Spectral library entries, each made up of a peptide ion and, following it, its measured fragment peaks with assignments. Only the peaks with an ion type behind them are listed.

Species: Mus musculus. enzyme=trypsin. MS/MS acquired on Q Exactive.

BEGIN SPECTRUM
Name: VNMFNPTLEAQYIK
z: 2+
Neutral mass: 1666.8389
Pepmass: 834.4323
      m/z      相対強度        帰属
  120.081        51     Imm-F
  129.102        15    y1-H2O
  130.087         7    y1-NH3
  136.076        17     Imm-Y
  147.113        11        y1
  186.124        15        a2
  197.092         6    b2-NH3
  200.101         6 internal AQ
  212.103         7 internal NP
  214.119       100        b2
  260.198         7        y2
  345.159        11        b3
  423.257         9        y3
 1062.583        57        y9
END SPECTRUM
Probability correct: 0.99